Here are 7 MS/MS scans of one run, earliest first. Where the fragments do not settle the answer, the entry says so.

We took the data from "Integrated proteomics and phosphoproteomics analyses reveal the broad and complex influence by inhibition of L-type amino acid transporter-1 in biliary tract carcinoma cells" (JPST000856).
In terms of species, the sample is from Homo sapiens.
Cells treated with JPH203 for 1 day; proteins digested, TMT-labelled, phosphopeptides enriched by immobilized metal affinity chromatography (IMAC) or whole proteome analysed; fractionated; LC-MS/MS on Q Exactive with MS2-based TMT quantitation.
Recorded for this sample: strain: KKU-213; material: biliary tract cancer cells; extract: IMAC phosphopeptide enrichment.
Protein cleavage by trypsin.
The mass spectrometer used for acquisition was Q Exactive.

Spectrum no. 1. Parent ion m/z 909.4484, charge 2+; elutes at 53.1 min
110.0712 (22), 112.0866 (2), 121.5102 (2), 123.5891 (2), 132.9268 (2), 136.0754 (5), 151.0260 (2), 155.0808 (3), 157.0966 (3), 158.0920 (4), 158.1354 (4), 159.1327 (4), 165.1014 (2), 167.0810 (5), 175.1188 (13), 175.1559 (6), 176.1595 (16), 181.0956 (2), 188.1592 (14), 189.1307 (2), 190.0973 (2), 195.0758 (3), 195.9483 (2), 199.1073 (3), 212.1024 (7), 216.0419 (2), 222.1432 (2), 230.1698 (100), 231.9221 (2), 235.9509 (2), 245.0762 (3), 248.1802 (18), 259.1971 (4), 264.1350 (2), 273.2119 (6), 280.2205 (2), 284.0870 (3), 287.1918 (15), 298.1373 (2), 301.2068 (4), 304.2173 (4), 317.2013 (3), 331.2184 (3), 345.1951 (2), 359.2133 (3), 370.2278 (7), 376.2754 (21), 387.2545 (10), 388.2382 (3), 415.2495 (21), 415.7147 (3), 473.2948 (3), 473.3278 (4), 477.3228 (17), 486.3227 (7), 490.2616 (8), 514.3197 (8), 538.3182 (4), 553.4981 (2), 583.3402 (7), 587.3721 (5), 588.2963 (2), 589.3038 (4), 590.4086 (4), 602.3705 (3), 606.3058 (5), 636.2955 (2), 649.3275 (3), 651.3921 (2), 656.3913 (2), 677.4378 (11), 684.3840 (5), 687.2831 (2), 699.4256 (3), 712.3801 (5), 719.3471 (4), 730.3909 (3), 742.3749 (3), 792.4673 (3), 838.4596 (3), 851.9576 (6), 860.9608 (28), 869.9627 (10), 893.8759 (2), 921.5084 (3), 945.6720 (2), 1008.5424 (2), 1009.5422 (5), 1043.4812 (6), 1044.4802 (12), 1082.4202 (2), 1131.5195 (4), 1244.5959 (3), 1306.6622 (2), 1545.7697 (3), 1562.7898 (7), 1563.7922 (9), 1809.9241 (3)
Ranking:
#1 [TMT6plex]-GQVS[Phospho]ESEDSITK[TMT6plex]	85%
#2 [TMT6plex]-GQVSES[Phospho]EDSITK[TMT6plex]	10%
Assignments (top candidate): 230.17 whole tag | 259.20 a1 | 287.19 b1 | 376.28 y1 | 387.25 a2 | 415.25 b2 | 477.32 y2 | 486.32 a3 | 514.32 b3 | 583.34 b4-98 | 590.41 y3 | 677.44 y4 | 712.38 b5-98 | 792.47 y5 | 921.51 y6 | 1008.54 y7 | 1043.48 b8-98

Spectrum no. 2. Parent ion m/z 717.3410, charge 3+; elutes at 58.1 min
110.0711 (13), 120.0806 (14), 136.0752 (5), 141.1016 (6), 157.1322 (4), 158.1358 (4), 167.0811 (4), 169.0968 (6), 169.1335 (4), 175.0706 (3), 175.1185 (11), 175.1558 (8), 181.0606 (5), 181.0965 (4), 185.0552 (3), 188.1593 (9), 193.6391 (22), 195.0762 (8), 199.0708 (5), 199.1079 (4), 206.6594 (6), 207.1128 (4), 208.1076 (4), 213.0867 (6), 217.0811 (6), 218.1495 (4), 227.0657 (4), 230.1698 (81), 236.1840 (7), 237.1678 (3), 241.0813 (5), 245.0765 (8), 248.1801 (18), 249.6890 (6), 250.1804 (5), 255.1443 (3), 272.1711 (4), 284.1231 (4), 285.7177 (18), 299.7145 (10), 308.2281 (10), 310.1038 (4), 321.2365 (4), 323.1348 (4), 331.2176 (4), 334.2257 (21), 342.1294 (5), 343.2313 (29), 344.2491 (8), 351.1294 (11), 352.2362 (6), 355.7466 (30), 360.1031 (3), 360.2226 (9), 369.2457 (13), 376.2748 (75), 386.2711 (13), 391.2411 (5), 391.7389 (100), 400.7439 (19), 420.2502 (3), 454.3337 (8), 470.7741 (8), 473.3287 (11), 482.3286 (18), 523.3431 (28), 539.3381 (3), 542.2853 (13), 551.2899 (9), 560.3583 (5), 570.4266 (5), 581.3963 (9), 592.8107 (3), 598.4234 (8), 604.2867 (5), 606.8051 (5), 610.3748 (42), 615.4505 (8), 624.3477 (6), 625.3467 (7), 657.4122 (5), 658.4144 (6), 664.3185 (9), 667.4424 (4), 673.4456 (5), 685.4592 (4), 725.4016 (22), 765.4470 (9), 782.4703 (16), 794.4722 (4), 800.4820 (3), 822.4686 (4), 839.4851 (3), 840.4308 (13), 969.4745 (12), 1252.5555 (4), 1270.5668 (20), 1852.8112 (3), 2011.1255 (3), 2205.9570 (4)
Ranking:
#1 [TMT6plex]-RIVS[Phospho]DGEDEDDSFK[TMT6plex]	99%
Assignments: 120.08 imm F | 193.64 b1^2+ | 217.08 internal ED-28 | 227.07 internal ED-18 | 230.17 whole tag | 245.08 internal ED | 250.18 b2^2+ | 299.71 b3^2+ | 334.23 b4-98^2+ | 360.10 internal DED | 376.27 y1 | 386.27 b1 | 391.74 b5-98^2+ | 420.25 b6-98^2+ | 482.33 b2-17 | 523.34 y2 | 542.29 b8-98^2+ | 570.43 a3 | 581.40 b3-17 | 598.42 b3 | 606.81 b9-98^2+ | 610.37 y3 | 664.32 b10-98^2+ | 667.44 b4-98 | 725.40 y4 | 782.47 b5-98 | 839.49 b6-98 | 840.43 y5 | 969.47 y6 | 1252.56 y9-18 | 1270.57 y9

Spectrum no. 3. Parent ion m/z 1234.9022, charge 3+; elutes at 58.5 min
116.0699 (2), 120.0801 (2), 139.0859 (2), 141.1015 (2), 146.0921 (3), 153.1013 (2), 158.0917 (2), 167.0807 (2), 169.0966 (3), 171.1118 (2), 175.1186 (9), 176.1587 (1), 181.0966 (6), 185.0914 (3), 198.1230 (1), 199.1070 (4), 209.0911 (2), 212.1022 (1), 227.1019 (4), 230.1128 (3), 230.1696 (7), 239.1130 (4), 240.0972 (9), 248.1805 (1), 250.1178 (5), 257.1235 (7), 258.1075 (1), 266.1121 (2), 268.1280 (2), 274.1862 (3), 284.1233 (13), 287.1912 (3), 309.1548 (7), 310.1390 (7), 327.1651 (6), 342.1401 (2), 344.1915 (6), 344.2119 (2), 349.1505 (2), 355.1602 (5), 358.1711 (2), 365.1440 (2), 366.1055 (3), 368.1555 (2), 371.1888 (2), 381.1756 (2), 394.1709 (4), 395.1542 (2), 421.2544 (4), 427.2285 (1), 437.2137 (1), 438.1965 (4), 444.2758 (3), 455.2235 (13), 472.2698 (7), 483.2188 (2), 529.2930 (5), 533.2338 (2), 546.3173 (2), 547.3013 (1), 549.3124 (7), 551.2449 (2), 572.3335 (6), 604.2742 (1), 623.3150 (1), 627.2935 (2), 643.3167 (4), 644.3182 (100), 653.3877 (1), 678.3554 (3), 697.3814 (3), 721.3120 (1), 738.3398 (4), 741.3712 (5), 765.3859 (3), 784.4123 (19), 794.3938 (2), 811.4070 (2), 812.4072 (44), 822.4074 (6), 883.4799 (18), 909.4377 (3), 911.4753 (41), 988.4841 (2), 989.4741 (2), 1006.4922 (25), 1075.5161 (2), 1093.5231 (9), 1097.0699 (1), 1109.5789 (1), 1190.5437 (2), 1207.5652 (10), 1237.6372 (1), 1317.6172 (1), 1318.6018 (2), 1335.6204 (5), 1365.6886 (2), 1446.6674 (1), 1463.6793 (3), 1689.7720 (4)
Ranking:
#1 [TMT6plex]-GGQGDPAVPTQQPADPST[Phospho]PEQQNSPSGSEQFVR	70%
#2 [TMT6plex]-GGQGDPAVPTQQPADPS[Phospho]TPEQQNSPSGSEQFVR	25%
Assignments (top candidate): 120.08 imm F | 141.10 internal PA-28 | 158.09 y1-17 | 167.08 internal PS-18 | 169.10 internal PA | 171.11 internal AV | 175.12 y1 | 181.10 internal PT-18 | 185.09 internal PS | 199.11 internal PT | 209.09 internal PE-18 | 212.10 internal TQ-18 | 227.10 internal PE | 230.11 internal TQ | 230.17 whole tag | 240.10 internal EQ-18 | 257.12 internal QQ | 258.11 internal EQ | 274.19 y2 | 284.12 internal DPA | 287.19 b1 | 309.15 internal PTQ-18 | 327.17 internal PTQ | 344.21 b2 | 355.16 internal PEQ | 358.17 internal TQQ | 366.11 internal PST[Phospho] | 381.18 internal PADP | 421.25 y3 | 444.28 a3 | 455.22 y8^2+ | 472.27 b3 | 483.22 internal PEQQ | 529.29 b4 | 549.31 y4 | 623.32 internal PTQQPA | 627.29 b5-17 | 644.32 b5 | 678.36 y5 | 741.37 b6 | 765.39 y6 | 784.41 a7 | 794.39 b7-18 | 812.41 b7 | 822.41 y7 | 883.48 a8 | 909.44 y8 | 911.48 b8 | 988.48 y9-18 | 989.47 y9-17 | 1006.49 y9 | 1075.52 y10-18 | 1093.52 y10 | 1109.58 b10 | 1190.54 y11-17 | 1207.57 y11 | 1237.64 b11 | 1317.62 y12-18 | 1318.60 y12-17 | 1335.62 y12 | 1365.69 b12 | 1446.67 y13-17 | 1463.68 y13 | 1689.77 y15

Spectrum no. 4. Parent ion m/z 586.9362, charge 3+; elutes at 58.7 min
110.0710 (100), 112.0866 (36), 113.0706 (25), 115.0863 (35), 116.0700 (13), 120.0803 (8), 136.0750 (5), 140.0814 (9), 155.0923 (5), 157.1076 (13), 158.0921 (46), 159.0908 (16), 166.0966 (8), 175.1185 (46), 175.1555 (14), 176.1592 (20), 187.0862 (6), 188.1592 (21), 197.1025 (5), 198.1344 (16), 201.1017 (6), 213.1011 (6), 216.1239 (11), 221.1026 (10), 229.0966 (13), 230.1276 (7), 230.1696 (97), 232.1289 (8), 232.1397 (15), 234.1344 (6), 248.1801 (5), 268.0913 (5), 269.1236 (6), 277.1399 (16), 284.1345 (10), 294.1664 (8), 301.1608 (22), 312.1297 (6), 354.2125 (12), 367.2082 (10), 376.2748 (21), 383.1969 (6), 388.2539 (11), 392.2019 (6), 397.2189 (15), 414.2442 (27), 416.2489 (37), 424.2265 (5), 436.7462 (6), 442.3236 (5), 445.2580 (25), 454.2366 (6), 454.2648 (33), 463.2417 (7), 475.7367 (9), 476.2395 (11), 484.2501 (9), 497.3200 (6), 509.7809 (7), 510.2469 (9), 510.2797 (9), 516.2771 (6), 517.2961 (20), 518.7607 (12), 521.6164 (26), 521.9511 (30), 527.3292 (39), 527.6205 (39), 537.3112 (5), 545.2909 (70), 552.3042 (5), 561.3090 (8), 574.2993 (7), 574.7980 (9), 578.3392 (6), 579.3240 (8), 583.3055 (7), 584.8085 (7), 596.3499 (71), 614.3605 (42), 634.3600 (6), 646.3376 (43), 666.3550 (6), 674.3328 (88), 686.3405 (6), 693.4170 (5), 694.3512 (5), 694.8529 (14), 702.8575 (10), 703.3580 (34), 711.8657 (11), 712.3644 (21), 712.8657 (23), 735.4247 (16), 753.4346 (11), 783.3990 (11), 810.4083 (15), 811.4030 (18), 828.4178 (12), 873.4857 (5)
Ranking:
#1 [TMT6plex]-WEEHRS[Phospho]LLS[Phospho]GR	99%
Assignments: 110.07 imm H | 112.09 imm R-17 | 157.11 y1-18 | 158.09 y1-17 | 159.09 imm W | 175.12 y1 | 230.17 whole tag | 232.14 y2 | 301.16 y3-98 | 388.25 a1 | 414.24 y4-98 | 416.25 b1 | 475.74 b5-17^2+ | 484.25 b5^2+ | 517.30 a2 | 518.76 b6-98^2+ | 527.33 y5-98 | 545.29 b2 | 646.34 a3 | 674.33 b3

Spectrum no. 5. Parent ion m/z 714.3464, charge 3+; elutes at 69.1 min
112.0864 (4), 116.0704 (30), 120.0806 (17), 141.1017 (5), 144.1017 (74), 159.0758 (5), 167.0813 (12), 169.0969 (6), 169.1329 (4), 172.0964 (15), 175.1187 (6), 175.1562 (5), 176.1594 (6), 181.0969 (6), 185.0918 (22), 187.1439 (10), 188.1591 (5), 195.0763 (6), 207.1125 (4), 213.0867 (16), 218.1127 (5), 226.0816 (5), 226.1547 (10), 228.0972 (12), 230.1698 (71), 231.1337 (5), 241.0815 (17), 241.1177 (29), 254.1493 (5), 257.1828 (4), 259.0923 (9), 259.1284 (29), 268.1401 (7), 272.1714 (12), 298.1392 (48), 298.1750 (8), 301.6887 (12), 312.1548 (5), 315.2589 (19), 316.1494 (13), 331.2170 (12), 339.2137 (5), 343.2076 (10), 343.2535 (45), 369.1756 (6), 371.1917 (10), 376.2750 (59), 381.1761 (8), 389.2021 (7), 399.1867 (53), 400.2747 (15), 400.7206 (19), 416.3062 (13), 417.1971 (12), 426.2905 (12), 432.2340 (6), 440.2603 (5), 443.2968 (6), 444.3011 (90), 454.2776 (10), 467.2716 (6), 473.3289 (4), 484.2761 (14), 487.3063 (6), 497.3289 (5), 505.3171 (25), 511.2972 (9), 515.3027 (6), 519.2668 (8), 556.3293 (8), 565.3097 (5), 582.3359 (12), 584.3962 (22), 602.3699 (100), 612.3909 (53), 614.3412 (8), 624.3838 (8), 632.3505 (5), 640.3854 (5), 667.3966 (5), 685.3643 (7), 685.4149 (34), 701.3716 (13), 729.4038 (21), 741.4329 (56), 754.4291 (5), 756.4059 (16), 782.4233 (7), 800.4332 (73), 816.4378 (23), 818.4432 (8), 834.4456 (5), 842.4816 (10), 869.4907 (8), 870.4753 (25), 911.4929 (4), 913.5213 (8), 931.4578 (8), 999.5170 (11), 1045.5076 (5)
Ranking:
#1 [TMT6plex]-LTPAEEENNSFQRLS[Phospho]P	90%
Assignments: 112.09 imm R-17 | 116.07 y1 | 120.08 imm F | 185.09 y2-98 | 230.17 whole tag | 298.14 internal PAE | 298.18 y3-98 | 315.26 a1 | 343.25 b1 | 399.19 internal TPAE | 416.31 a2 | 426.29 b2-18 | 432.23 internal FQR | 444.30 b2 | 454.28 y4-98 | 519.27 internal SFQR | 582.34 y5-98 | 584.40 a4 | 612.39 b4 | 729.40 y6-98 | 741.43 b5 | 816.44 y7-98 | 842.48 a6 | 870.48 b6 | 999.52 b7

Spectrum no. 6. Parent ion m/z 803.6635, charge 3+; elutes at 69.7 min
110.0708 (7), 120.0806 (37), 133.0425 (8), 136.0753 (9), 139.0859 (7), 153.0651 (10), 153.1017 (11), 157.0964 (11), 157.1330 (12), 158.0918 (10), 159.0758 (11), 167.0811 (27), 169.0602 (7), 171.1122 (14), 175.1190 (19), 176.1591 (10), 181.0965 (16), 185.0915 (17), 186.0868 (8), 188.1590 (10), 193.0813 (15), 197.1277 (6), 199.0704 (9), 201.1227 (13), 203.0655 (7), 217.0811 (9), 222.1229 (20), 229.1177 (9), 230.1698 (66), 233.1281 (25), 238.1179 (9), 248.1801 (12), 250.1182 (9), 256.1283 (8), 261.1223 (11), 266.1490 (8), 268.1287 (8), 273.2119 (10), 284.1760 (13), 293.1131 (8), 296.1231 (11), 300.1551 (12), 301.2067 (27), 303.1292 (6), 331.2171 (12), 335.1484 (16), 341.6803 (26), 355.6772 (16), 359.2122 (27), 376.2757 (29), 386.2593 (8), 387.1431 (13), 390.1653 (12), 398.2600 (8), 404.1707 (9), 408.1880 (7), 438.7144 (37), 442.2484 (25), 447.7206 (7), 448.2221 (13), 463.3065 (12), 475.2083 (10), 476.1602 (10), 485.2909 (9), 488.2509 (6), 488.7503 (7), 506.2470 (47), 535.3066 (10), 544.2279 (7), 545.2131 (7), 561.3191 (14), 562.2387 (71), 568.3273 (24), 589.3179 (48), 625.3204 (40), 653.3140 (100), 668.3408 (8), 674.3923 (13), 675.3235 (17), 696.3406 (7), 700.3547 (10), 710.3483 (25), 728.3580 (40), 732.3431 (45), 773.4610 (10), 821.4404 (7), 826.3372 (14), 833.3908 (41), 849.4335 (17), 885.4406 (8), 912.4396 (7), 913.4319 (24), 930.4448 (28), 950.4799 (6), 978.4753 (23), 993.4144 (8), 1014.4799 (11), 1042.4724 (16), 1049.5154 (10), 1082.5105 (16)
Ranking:
#1 [TMT6plex]-EM[Oxidation]FPYEAST[Phospho]PTGISAS[Phospho]C[Carbamidomethyl]R	60%
#2 [TMT6plex]-EM[Oxidation]FPYEAS[Phospho]TPTGISAS[Phospho]C[Carbamidomethyl]R	35%
Assignments (top candidate): 120.08 imm F | 133.04 imm C(cam) | 136.08 imm Y | 158.09 y1-17 | 175.12 y1 | 230.17 whole tag | 238.12 internal PTG-18 | 256.13 internal PTG | 331.22 a1 | 335.15 y2 | 359.21 b1 | 390.17 internal PYE | 404.17 y3-98 | 408.19 internal FPY | 442.25 b2-64 | 475.21 y4-98 | 506.25 b2 | 562.24 y5-98 | 589.32 b3-64 | 625.32 a3 | 653.31 b3 | 675.32 y6-98 | 732.34 y7-98 | 833.39 y8-98 | 849.43 b5-64 | 885.44 a5 | 913.43 b5 | 930.44 y9-98 | 978.48 b6-64 | 1014.48 a6 | 1042.47 b6 | 1049.52 b7-64

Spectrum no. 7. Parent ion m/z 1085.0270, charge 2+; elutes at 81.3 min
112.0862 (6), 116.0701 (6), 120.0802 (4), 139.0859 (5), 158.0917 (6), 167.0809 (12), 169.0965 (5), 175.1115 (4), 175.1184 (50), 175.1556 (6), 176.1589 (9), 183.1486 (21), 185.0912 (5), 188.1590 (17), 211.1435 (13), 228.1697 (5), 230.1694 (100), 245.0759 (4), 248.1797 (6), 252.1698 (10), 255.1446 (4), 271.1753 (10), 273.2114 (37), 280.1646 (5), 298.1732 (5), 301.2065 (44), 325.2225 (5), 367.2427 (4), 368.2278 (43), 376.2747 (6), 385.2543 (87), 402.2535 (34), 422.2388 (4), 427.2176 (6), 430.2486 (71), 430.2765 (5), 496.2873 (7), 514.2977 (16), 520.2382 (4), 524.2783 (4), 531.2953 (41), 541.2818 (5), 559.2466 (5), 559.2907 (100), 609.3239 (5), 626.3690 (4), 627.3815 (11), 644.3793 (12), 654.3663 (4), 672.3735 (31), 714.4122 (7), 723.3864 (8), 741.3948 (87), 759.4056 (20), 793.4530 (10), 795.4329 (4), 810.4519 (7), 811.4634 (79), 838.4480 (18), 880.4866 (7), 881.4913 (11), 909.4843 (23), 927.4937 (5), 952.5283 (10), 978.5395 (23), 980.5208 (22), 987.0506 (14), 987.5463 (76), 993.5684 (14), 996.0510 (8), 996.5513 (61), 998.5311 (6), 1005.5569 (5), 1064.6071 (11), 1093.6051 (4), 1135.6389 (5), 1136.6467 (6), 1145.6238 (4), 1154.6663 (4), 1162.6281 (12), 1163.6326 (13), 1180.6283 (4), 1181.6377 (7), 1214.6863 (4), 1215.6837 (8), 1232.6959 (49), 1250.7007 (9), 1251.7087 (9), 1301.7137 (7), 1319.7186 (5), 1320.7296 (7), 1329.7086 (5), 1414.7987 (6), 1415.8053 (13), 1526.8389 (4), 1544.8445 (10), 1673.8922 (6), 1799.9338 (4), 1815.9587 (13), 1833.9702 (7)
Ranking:
#1 [TMT6plex]-AEELS[Phospho]PAALS[Phospho]PSLEPIR	99%
Assignments: 112.09 imm R-17 | 158.09 y1-17 | 167.08 internal PS-18 | 169.10 internal PA | 175.12 y1 | 183.15 internal PI-28 | 185.09 internal PS | 211.14 internal PI | 230.17 whole tag | 271.18 y2-17 | 273.21 a1 | 280.16 internal PSL-18 | 298.17 internal PSL | 301.21 b1 | 367.24 y3-18 | 368.23 y3-17 | 385.25 y3 | 402.25 a2 | 427.22 internal PSLE | 430.25 b2 | 496.29 y4-18 | 514.30 y4 | 531.30 a3 | 541.28 b3-18 | 559.29 b3 | 627.38 y5 | 644.38 a4 | 654.37 b4-18 | 672.37 b4 | 714.41 y6 | 741.39 b5-98 | 793.45 y7-18 | 811.46 y7 | 838.45 b6-98 | 880.49 y8-98 | 909.48 b7-98 | 980.52 b8-98 | 993.57 y9-98 | 1064.61 y10-98 | 1093.61 b9-98 | 1135.64 y11-98 | 1136.65 y11-98 M+1 | 1232.70 y12-98